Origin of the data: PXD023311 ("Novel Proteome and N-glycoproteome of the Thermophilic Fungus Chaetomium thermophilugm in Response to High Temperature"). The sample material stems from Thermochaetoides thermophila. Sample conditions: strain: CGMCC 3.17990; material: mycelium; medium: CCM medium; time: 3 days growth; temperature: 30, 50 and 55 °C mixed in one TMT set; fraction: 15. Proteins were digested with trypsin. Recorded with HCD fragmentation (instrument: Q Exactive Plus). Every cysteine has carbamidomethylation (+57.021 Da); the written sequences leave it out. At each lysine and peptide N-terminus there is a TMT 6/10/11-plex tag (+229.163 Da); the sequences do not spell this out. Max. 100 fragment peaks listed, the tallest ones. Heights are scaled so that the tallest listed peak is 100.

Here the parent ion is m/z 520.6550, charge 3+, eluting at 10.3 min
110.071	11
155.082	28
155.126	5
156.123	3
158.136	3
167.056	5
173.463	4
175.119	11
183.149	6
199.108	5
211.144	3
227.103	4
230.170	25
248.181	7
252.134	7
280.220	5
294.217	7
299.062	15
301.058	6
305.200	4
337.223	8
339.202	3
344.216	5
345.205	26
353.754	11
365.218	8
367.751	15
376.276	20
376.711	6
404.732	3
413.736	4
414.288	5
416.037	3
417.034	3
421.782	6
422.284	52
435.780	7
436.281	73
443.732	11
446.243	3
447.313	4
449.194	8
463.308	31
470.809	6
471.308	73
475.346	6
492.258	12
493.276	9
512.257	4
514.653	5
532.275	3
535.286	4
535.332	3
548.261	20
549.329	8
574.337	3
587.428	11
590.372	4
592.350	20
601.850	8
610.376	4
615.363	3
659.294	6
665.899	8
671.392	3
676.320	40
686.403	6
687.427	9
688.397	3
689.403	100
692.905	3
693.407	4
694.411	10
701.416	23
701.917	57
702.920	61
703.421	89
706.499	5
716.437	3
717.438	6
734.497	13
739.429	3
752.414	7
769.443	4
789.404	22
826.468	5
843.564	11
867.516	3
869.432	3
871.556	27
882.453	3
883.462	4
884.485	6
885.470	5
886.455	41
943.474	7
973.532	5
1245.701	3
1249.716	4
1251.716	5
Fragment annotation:
376.276	y1
463.308	y2
592.350	y3
689.403	y4
345.205	y4++
826.468	y5
413.736	y5++
973.532	y6
587.428	b1
294.217	b1++
734.497	b2
367.751	b2++
871.556	b3
436.281	b3++
549.329	b5++
574.337	y3-H2O
671.392	y4-H2O
404.732	y5-H2O++
706.499	a2
843.564	a3
514.653	prec-H2O+++
110.071	imm. H
230.170	cleaved tag
Top candidate: KFHPESK
Certainty: secure
Chemical formula: C64[13C]12H121N14[15N]3O17
Calculated mass: 1558.9440 Da
Precursor mass error: -0.5 ppm
Explained intensity: 33%
Bond coverage: 6 of 6
Organism: Chaetomium thermophilum
Residues whose order the peaks leave open: none